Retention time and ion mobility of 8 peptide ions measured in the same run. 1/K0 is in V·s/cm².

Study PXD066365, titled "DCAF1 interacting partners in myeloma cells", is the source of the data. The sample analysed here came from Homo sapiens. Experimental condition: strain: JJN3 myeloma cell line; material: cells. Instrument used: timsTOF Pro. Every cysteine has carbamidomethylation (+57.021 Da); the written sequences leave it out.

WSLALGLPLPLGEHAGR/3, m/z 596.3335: 103.7 min, 1/K0 0.907
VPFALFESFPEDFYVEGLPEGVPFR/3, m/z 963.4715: 118.1 min, 1/K0 1.131
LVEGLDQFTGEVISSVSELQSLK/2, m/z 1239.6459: 115.2 min, 1/K0 1.385
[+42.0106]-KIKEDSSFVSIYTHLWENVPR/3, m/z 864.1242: 100.7 min, 1/K0 1.035
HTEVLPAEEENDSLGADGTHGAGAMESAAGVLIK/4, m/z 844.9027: 87.7 min, 1/K0 1.080
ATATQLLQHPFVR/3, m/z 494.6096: 68.4 min, 1/K0 0.819
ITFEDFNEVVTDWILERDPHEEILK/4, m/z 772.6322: 112.6 min, 1/K0 0.984
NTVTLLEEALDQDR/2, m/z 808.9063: 98.6 min, 1/K0 1.051